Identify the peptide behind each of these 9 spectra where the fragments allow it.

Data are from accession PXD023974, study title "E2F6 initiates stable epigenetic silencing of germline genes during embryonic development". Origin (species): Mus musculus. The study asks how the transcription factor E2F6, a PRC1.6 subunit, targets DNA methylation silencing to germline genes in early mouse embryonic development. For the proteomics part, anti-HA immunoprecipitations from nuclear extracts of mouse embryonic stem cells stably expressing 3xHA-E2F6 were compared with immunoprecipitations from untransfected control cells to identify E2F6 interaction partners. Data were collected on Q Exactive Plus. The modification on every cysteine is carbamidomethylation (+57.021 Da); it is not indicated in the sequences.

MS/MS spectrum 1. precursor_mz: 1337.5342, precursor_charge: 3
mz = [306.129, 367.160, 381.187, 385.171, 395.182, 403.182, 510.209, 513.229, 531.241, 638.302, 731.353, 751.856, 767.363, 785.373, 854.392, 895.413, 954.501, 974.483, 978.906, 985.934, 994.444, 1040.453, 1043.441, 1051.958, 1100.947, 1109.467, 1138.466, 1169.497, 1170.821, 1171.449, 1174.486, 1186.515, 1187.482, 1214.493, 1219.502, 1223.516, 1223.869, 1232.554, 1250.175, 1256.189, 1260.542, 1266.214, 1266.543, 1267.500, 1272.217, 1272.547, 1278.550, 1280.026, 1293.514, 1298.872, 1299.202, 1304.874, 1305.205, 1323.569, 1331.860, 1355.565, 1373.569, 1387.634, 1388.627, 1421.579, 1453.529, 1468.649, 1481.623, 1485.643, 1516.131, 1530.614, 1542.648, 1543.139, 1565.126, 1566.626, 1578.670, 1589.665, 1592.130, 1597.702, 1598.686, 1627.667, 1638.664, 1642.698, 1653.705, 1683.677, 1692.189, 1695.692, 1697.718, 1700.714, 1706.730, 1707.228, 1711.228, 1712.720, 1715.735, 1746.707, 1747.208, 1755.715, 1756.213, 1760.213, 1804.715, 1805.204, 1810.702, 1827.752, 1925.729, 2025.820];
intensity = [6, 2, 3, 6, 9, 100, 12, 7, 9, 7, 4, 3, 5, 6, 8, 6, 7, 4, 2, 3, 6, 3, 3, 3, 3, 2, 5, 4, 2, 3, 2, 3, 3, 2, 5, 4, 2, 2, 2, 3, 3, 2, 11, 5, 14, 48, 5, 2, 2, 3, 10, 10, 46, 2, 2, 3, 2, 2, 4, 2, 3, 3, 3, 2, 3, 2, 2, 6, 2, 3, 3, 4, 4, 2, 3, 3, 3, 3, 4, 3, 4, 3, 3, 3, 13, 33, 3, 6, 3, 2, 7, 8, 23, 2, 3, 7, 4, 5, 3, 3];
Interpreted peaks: y3 (306.129), y4 (403.182), y5 (531.241), y7 (731.353), y9 (974.483), y11 (1232.554), y13²⁺ (751.856), y16²⁺ (895.413), y17²⁺ (978.906), y18²⁺ (1043.441), y19²⁺ (1100.947), b3 (395.182), b4 (510.209), b5 (638.302), b6 (785.373), b10 (1267.500), b12 (1453.529), b13 (1566.626), b14 (1695.692), b15 (1810.702), b16 (1925.729), b30²⁺ (1804.715), y4-H2O (385.171), y5-H2O (513.229), y13-NH3 (1485.643), y15-NH3 (1715.735), y18-H3PO4²⁺ (994.444), y19-H3PO4²⁺ (1051.958), y20-H3PO4²⁺ (1109.467), y21-NH3²⁺ (1214.493), y24-H3PO4²⁺ (1323.569), b6-H2O (767.363), b7-H3PO4 (854.392), b9-H3PO4 (1040.453), b10-H3PO4 (1169.497), b12-H3PO4 (1355.565), b13-H3PO4 (1468.649), b14-H3PO4 (1597.702), b15-H3PO4 (1712.720), b16-H3PO4 (1827.752), b30-H3PO4²⁺ (1755.715), precursor-H3PO4³⁺ (1304.874), precursor-NH3³⁺ (1331.860), int(HDK) (381.187), b14-H3PO4 M+1 (1598.686), b30-H3PO4²⁺ M+1 (1756.213), b30²⁺ M+1 (1805.204)
Leading candidate: WAHDKFS[Phospho]GEEGEIEDDES[Phospho]GTENREEKDSLQPSAE
How sure: 90%
Competing matches: WAHDKFS[Phospho]GEEGEIEDDESGT[Phospho]ENREEKDSLQPSAE 5%
Modified residues: phosphorylation on S7 and phosphorylation on S18 | Calculated monoisotopic mass: 4009.5688 Da | Cleavages seen: 19 of 33 | Precursor neutral mass: 4009.581 Da

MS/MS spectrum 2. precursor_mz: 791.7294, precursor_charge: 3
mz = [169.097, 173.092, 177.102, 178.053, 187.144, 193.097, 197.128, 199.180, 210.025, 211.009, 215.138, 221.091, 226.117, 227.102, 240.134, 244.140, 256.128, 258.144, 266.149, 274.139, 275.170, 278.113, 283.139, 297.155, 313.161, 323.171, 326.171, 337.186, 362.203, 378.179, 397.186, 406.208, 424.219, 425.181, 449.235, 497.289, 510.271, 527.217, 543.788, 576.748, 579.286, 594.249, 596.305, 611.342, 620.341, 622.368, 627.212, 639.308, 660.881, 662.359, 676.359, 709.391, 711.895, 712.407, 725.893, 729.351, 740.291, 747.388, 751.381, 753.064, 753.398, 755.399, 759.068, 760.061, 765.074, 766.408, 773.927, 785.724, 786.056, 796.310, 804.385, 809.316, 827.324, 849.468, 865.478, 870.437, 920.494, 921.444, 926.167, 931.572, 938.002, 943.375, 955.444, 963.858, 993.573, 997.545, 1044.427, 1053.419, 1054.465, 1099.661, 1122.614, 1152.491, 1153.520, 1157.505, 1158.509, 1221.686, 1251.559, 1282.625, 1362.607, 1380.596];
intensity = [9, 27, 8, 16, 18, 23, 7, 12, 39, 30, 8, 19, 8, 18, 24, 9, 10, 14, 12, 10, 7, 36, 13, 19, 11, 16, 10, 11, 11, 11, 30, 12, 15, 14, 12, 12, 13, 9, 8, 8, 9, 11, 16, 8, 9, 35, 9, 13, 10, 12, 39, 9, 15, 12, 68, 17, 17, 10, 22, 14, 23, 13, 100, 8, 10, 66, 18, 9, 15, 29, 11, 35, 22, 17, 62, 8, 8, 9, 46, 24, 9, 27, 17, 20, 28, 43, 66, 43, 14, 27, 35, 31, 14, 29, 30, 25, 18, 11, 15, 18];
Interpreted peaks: y2 (275.170), y3 (362.203), y4 (449.235), y5 (596.305), y6 (709.391), y7 (766.408), y8 (865.478), y9 (993.573), y9²⁺ (497.289), y10 (1122.614), y11 (1221.686), y11²⁺ (611.342), y12²⁺ (660.881), y14²⁺ (773.927), b2 (244.140), b5 (627.212), b6 (740.291), b7 (827.324), b9 (1053.419), b9²⁺ (527.217), b10 (1152.491), b10²⁺ (576.748), b11 (1251.559), b12 (1380.596), b14²⁺ (804.385), y2-NH3 (258.144), y3-NH3²⁺ (173.092), b3-H3PO4 (313.161), b7-H3PO4 (729.351), b7-H2O (809.316), b9-H3PO4 (955.444), b12-H3PO4 (1282.625), b14-H3PO4²⁺ (755.399), precursor-H3PO4³⁺ (759.068), precursor-H2O³⁺ (785.724), precursor-NH3³⁺ (786.056), int(PE) (227.102), int(PEV) (326.171)
Leading candidate: RSS[Phospho]SELSPEVVEKVGLFSSQK
How sure: 50%
Competing matches: RSSS[Phospho]ELSPEVVEKVGLFSSQK 40%; RS[Phospho]SSELSPEVVEKVGLFSSQK 10%
Precursor neutral mass: 2372.166 Da

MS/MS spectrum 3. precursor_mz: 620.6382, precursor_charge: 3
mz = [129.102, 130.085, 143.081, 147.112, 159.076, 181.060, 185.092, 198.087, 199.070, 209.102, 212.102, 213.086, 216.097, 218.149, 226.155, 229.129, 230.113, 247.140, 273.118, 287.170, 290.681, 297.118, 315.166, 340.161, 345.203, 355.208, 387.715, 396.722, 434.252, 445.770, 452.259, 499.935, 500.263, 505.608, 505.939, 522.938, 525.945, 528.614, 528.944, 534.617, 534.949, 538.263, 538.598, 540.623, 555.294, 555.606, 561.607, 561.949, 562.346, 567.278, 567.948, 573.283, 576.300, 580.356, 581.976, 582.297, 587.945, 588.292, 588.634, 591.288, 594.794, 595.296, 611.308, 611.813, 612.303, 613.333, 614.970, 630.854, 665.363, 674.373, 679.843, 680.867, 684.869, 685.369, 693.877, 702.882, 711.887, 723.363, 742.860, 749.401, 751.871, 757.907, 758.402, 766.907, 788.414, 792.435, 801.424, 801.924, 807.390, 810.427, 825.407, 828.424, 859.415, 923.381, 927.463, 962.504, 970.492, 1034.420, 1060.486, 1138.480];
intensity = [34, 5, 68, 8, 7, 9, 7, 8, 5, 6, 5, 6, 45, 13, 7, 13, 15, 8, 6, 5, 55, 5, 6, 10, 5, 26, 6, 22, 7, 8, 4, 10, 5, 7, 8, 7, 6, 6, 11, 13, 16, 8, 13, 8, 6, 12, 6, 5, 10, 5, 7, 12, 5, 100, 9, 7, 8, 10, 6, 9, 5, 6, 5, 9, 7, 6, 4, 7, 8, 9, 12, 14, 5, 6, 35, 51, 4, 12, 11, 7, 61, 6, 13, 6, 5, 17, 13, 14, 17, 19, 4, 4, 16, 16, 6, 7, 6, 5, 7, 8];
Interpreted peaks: y1 (147.112), y2 (218.149), y3 (355.208), y5 (580.356), y5²⁺ (290.681), y7 (792.435), y7²⁺ (396.722), y9 (1060.486), y10²⁺ (594.794), y12²⁺ (679.843), y13²⁺ (723.363), y14²⁺ (751.871), y16²⁺ (859.415), y16³⁺ (573.283), b2 (143.081), b3 (230.113), y1-H2O (129.102), y1-NH3 (130.085), y7-H2O²⁺ (387.715), y9-H3PO4 (962.504), y12-H3PO4²⁺ (630.854), y13-H3PO4²⁺ (674.373), y14-H3PO4²⁺ (702.882), y14-H2O²⁺ (742.860), y15-H3PO4²⁺ (766.907), y15-NH3²⁺ (807.390), y16-H3PO4²⁺ (810.427), b3-H2O (212.102), b4-H2O (340.161), b11-H3PO4 (970.492), int(AS) (159.076), int(PD-CO) (185.092), int(SQ-H2O) (198.087), int(HA) (209.102), int(PD) (213.086), int(SQ) (216.097), int(PK) (226.155), int(SQG) (273.118), int(GSGL) (315.166), int(PKHA) (434.252), y10²⁺ M+1 (595.296)
Leading candidate: AASQGSGLKTS[Phospho]PDPKHAK
How sure: 75%
Competing matches: AASQGSGLKT[Phospho]SPDPKHAK 20%
Precursor neutral mass: 1858.893 Da

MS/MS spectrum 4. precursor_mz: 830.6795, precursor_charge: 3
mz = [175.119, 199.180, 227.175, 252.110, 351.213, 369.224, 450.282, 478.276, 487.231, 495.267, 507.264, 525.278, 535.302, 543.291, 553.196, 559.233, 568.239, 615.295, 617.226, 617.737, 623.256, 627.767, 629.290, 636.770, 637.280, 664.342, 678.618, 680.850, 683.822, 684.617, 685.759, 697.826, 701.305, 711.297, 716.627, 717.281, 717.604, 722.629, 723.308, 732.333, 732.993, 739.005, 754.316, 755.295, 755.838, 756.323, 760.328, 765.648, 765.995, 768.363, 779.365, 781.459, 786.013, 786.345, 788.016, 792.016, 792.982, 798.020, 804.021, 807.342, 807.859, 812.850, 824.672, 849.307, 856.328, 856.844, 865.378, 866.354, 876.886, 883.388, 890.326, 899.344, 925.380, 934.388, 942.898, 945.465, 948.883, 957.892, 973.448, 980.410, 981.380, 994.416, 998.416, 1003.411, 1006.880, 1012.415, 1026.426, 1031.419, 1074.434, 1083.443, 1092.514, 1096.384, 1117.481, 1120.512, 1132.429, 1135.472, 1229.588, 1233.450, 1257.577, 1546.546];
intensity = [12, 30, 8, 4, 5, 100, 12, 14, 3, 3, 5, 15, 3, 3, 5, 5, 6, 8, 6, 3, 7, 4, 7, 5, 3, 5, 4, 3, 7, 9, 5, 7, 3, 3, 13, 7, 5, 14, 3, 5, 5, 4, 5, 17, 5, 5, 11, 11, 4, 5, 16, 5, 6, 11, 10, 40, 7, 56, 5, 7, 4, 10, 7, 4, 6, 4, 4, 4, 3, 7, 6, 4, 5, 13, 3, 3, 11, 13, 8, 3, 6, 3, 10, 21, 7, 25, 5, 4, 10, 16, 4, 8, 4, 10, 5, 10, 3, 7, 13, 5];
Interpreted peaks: y1 (175.119), y3 (369.224), y5 (623.256), y7 (866.354), y8 (981.380), y9 (1096.384), y10 (1233.450), y10²⁺ (617.226), y11²⁺ (685.759), y14²⁺ (856.328), y17²⁺ (1006.880), y20²⁺ (1132.429), y20³⁺ (755.295), y21³⁺ (792.982), b2 (227.175), b5 (478.276), b6 (535.302), b7 (664.342), b8 (779.365), b10 (973.448), b10²⁺ (487.231), b11 (1120.512), b12 (1257.577), b12²⁺ (629.290), b13²⁺ (697.826), b15²⁺ (812.850), b16²⁺ (876.886), b17²⁺ (934.388), y3-H2O (351.213), y5-H3PO4 (525.278), y7-H3PO4 (768.363), y7-NH3 (849.307), y8-H3PO4 (883.388), y9-H3PO4 (998.416), y10-H3PO4 (1135.472), y10-H3PO4²⁺ (568.239), y11-H3PO4²⁺ (636.770), y14-H3PO4²⁺ (807.342), y17-H3PO4²⁺ (957.892), y18-H3PO4²⁺ (1026.426), y20-H3PO4²⁺ (1083.443), b17-H2O²⁺ (925.380), b19-H3PO4²⁺ (1012.415), a2 (199.180), a5 (450.282), a10 (945.465), a11 (1092.514), a12 (1229.588), precursor-H3PO4³⁺ (798.020), precursor-H2O³⁺ (824.672), int(GGH) (252.110), y10²⁺ M+1 (617.737), y11-H3PO4²⁺ M+1 (637.280), y14²⁺ M+1 (856.844)
Leading candidate: LLGGHGEDGHFHHDDQDSS[Phospho]PPR
How sure: 90%
Competing matches: LLGGHGEDGHFHHDDQDS[Phospho]SPPR 10%
Modified residues: phosphorylation on S19 | Calculated monoisotopic mass: 2489.0146 Da | Cleavages seen: 16 of 21 | Precursor neutral mass: 2489.017 Da

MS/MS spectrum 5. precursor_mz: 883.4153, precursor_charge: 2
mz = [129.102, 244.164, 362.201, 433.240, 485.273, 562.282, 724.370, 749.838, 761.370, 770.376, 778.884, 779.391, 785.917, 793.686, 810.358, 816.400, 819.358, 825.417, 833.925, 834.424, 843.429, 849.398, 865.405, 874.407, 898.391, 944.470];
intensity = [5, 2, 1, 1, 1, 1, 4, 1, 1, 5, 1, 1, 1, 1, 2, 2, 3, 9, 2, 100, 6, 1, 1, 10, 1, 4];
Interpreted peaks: none made
Leading candidate: unassigned
Precursor neutral mass: 1764.816 Da

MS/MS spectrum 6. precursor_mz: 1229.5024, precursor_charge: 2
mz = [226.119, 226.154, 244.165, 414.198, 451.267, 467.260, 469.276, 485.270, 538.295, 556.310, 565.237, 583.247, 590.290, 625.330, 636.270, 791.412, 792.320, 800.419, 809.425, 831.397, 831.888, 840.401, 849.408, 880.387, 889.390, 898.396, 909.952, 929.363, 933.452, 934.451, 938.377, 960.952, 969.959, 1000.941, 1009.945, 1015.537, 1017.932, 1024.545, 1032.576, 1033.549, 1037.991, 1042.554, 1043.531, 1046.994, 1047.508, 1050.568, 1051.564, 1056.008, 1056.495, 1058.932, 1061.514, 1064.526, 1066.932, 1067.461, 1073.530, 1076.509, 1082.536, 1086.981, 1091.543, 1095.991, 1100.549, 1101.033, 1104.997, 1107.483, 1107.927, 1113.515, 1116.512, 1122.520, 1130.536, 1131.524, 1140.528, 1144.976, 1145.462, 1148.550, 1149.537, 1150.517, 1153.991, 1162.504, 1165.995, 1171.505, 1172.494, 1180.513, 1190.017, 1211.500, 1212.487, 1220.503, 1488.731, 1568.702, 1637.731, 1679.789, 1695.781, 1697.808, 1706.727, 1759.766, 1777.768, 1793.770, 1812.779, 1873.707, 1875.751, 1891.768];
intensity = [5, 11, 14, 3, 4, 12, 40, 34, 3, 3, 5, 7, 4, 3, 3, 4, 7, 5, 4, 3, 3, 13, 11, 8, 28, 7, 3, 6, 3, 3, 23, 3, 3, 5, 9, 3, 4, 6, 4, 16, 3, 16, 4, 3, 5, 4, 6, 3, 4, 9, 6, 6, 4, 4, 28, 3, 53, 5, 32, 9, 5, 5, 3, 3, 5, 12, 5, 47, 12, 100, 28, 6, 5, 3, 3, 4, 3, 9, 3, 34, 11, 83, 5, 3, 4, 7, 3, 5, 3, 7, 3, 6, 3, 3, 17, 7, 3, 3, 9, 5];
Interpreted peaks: y2 (244.165), y4 (469.276), y5 (636.270), y15 (1875.751), y15²⁺ (938.377), b5 (583.247), b8 (933.452), b9 (1061.514), b10 (1148.550), b13 (1568.702), b18²⁺ (1107.927), y2-H2O (226.154), y4-H2O (451.267), y5-H3PO4 (538.295), y6-H3PO4 (625.330), y7-H3PO4 (792.320), y10-H3PO4 (1212.487), y15-H3PO4 (1777.768), y15-H3PO4²⁺ (889.390), y18-H3PO4²⁺ (1066.932), b5-H3PO4 (485.270), b5-H2O (565.237), b10-H3PO4 (1050.568), b10-H2O (1130.536), b10-NH3 (1131.524), b14-H3PO4 (1637.731), b18-H3PO4²⁺ (1058.932), precursor-H3PO4²⁺ (1180.513), precursor-H2O²⁺ (1220.503), int(PQ) (226.119), b8 M+1 (934.451), b10 M+1 (1149.537)
Leading candidate: VKSST[Phospho]PPRQSPS[Phospho]RS[Phospho]SS[Phospho]PQPK
How sure: 60%
Competing matches: VKSST[Phospho]PPRQSPS[Phospho]RSS[Phospho]S[Phospho]PQPK 10%; VKS[Phospho]STPPRQSPS[Phospho]RS[Phospho]SS[Phospho]PQPK 5%; VKSST[Phospho]PPRQS[Phospho]PSRS[Phospho]SS[Phospho]PQPK 5%
Precursor neutral mass: 2456.990 Da

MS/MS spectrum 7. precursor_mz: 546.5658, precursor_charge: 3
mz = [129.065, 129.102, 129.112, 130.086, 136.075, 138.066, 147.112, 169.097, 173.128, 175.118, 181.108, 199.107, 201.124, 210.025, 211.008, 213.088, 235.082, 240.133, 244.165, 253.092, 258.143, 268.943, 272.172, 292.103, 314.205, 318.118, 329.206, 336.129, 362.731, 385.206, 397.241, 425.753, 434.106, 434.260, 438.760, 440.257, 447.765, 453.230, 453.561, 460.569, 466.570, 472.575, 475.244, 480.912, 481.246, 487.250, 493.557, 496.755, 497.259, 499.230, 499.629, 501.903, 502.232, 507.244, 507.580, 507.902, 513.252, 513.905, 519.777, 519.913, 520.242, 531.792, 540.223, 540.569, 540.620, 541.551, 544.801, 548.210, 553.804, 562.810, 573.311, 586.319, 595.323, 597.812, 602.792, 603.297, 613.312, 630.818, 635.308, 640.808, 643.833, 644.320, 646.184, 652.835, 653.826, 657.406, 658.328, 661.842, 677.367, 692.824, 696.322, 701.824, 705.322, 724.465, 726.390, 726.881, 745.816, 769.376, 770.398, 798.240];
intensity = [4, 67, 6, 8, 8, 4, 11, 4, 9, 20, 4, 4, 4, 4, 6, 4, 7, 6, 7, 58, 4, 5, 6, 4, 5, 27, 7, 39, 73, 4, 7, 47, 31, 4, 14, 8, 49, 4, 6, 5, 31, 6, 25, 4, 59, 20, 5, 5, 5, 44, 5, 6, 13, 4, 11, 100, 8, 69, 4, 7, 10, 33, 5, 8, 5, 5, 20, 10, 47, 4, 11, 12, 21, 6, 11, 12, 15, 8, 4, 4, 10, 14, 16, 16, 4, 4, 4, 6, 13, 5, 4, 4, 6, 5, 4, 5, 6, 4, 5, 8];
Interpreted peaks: y1 (175.118), y5²⁺ (314.205), y6²⁺ (362.731), y8²⁺ (496.755), y10²⁺ (602.792), b2 (253.092), b3 (434.106), b5 (646.184), y7-H3PO4²⁺ (397.241), y8-H3PO4²⁺ (447.765), y10-H3PO4²⁺ (553.804), y12-H3PO4²⁺ (701.824), b2-H2O (235.082), b3-H3PO4 (336.129), b5-H3PO4 (548.210), precursor-H3PO4³⁺ (513.905), R immonium (129.112), y8²⁺ M+1 (497.259), y10²⁺ M+1 (603.297)
Leading candidate: HDT[Phospho]PDTS[Phospho]PPRKAR
How sure: 95%
Modified residues: phosphorylation on T3 and phosphorylation on S7 | Calculated monoisotopic mass: 1636.6760 Da | Cleavages seen: 6 of 12 | Precursor neutral mass: 1636.676 Da

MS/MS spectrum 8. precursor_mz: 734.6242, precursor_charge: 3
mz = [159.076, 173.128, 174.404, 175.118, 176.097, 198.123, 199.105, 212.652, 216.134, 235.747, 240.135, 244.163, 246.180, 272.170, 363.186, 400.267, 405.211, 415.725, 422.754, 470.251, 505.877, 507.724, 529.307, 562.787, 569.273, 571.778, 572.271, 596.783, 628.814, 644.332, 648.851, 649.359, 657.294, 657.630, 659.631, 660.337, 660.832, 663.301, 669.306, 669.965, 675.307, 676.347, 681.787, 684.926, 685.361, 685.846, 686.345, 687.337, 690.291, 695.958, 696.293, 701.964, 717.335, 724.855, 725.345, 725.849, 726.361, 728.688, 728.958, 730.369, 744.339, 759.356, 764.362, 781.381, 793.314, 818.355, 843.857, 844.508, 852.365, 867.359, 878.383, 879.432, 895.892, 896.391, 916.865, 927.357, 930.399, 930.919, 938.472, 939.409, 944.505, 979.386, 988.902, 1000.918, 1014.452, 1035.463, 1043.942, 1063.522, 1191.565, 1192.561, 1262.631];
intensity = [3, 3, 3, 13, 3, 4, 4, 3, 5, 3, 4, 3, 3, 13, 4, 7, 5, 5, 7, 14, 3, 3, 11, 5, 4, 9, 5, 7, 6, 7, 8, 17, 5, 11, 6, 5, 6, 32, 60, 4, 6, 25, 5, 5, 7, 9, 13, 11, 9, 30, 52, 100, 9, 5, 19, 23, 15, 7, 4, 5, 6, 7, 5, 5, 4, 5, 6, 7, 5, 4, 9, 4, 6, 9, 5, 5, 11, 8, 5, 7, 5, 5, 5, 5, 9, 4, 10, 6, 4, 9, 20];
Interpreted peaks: y1 (175.118), y2 (272.170), y3 (400.267), y4 (529.307), y5 (644.332), y6 (759.356), y13²⁺ (793.314), b2 (216.134), y9-H3PO4 (1014.452), y9-H3PO4²⁺ (507.724), y10-H3PO4²⁺ (571.778), y13-H3PO4²⁺ (744.339), b2-H2O (198.123), b2-NH3 (199.105), b16-H3PO4²⁺ (916.865), precursor-H3PO4³⁺ (701.964), y10-H3PO4²⁺ M+1 (572.271)
Leading candidate: KSS[Phospho]SFSEEKGES[Phospho]DDEKPR
How sure: 50%
Competing matches: KSSS[Phospho]FSEEKGES[Phospho]DDEKPR 30%; KS[Phospho]SSFSEEKGES[Phospho]DDEKPR 15%
Precursor neutral mass: 2200.851 Da

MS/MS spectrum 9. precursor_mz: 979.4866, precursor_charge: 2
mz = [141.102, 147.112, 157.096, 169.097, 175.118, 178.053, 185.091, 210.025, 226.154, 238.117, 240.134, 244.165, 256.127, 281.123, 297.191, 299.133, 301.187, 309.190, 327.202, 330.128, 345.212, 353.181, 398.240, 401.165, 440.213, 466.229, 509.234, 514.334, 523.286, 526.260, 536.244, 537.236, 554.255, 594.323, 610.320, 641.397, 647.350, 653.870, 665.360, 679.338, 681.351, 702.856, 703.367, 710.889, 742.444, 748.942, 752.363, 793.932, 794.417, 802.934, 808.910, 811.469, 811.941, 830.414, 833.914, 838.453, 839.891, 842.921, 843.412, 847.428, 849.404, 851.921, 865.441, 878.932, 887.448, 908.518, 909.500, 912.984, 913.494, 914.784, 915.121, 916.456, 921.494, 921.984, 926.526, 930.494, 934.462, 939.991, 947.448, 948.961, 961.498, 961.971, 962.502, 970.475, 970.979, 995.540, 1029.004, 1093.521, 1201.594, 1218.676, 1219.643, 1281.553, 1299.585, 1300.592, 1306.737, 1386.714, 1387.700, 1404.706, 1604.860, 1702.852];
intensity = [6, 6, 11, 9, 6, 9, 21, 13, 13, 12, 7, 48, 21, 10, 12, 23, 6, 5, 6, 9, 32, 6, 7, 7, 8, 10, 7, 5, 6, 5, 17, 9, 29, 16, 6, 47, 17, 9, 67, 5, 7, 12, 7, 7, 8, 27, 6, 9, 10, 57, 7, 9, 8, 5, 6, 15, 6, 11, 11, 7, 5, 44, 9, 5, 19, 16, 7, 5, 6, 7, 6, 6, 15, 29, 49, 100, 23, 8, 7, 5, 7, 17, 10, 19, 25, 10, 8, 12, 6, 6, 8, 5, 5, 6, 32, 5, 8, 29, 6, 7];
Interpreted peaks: y1 (147.112), y2 (244.165), y3 (345.212), y6 (641.397), y7 (742.444), y9 (926.526), y10 (1093.521), y13 (1404.706), y13²⁺ (702.856), y16 (1702.852), y16²⁺ (851.921), y17²⁺ (887.448), b2 (185.091), b3 (256.127), b4 (353.181), b5 (440.213), b6 (554.255), b8 (752.363), b9 (865.441), y2-H2O (226.154), y3-H2O (327.202), y8-H2O (811.469), y9-H2O (908.518), y9-NH3 (909.500), y10-H3PO4 (995.540), y13-H3PO4 (1306.737), y13-H2O (1386.714), y13-H3PO4²⁺ (653.870), y14-H3PO4²⁺ (710.889), y16-H3PO4 (1604.860), y16-H3PO4²⁺ (802.934), y16-H2O²⁺ (842.921), y16-NH3²⁺ (843.412), y17-H3PO4²⁺ (838.453), y17-NH3²⁺ (878.932), b3-H2O (238.117), b6-H2O (536.244), b9-H2O (847.428), b10-H3PO4 (934.462), b17-H3PO4²⁺ (808.910), a2 (157.096), a6 (526.260), precursor-H3PO4²⁺ (930.494), precursor-H2O²⁺ (970.475), precursor-NH3²⁺ (970.979), int(PA-CO) (141.102), int(PA) (169.097), int(PSN-H2O) (281.123), int(PAK) (297.191), int(PSN) (299.133), int(AKT) (301.187), int(TPAK) (398.240), int(PSNPTL) (610.320), y13²⁺ M+1 (703.367), y13-H2O M+1 (1387.700)
Leading candidate: SPAPSNPTLS[Phospho]PSTPAKTPK
How sure: 99%
Modified residues: phosphorylation on S10 | Calculated monoisotopic mass: 1956.9558 Da | Cleavages seen: 13 of 18 | Precursor neutral mass: 1956.959 Da